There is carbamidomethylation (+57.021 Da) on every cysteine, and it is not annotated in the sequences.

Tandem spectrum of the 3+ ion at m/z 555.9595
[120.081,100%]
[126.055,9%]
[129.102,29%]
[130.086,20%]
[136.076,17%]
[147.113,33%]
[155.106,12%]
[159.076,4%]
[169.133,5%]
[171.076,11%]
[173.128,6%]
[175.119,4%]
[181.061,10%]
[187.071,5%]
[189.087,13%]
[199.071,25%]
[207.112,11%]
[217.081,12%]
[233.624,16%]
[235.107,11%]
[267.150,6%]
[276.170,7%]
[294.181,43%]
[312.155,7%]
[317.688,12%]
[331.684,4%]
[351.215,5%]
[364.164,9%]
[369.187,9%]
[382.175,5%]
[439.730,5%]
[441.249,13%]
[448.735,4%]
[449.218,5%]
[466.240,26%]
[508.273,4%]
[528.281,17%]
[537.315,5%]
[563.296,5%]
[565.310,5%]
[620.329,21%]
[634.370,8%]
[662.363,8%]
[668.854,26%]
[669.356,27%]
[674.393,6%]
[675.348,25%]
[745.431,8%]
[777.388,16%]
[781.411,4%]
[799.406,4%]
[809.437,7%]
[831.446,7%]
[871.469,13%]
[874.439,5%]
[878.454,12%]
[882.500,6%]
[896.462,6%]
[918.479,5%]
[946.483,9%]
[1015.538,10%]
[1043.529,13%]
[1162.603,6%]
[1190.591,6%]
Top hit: ESLPPRDPVFSFFK
How sure: firm, 99%
Also possible: nothing close
Mods: none
Molecular formula: C80H116N18O21
Precursor mass error: +0.3 ppm
Matched intensity: 68%
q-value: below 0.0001
Residues whose order the peaks leave open: E1-S2, P5-D7, P8-V9
Marked peaks: {"y1": 147.113, "y2": 294.181, "y3": 441.249, "y4": 528.281, "y5": 675.348, "y7": 871.469, "y10^2": 620.329, "y11^2": 668.854, "b2": 217.081, "y1-18": 129.102, "y1-17": 130.086, "y2-18": 276.170, "b2-18": 199.071, "b3-18": 312.155, "b6-18": 662.363, "b6-18^2": 331.684, "b7-18": 777.388, "b8-18": 874.439, "a2": 189.087, "int(FS-28)": 207.112, "int(FS)": 235.107, "int(PPR)": 351.215, "int(FSF-18)": 364.164, "int(PRD)": 369.187, "int(FSF)": 382.175, "int(PPRD)": 466.240, "int(PPRDP)": 563.296, "int(PRDPV)": 565.310, "Imm-F": 120.081, "y11^2 13C": 669.356}

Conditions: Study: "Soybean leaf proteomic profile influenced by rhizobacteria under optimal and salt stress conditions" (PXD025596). The sample material stems from Glycine max. Recorded for this sample: material: leaf; setting: growth chamber, vermiculite; time: 28 days after planting. Proteins were digested with trypsin. Mass spectrometer: Q Exactive HF.